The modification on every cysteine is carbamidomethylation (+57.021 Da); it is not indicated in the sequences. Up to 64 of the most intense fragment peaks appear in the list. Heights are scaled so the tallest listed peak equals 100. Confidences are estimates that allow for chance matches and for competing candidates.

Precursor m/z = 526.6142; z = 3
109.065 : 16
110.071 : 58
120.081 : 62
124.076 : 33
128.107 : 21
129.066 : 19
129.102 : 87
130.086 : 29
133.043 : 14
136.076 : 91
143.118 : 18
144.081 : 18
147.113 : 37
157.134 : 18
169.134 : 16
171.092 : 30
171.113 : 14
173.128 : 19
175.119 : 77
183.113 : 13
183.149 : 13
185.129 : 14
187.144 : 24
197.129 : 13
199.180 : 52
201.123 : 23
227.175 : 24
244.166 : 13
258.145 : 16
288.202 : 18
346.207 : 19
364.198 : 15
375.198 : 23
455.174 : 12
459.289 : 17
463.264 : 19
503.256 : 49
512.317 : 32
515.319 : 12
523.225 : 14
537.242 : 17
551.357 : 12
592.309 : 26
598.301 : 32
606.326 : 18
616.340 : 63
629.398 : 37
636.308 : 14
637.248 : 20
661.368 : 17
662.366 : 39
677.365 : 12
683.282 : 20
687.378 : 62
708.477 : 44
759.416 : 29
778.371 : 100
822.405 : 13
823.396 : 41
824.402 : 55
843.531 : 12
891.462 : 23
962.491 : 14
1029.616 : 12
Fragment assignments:
110.071 → imm H
175.119 → y1
364.198 → b3
375.198 → y3
463.264 → b4
503.256 → y4
592.309 → b5
616.340 → y5
687.378 → y6
778.371 → b7
891.462 → b8
962.491 → b9
Ranked matches:
- (+42.01)-HALVEADIAIQAER	moderate

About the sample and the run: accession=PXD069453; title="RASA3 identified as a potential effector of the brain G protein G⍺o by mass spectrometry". The sample comes from Mus musculus. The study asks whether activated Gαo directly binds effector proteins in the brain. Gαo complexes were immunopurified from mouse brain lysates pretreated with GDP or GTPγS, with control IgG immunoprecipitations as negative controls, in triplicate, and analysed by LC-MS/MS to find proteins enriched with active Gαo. Sample details: material: whole brain lysate immunoprecipitate; treatment: anti-Gαo IP, GDP; dose: 100 µM nucleotide; extract: gel plug in-gel tryptic digest. Proteolytic enzyme: trypsin. Instrument: Q Exactive Plus.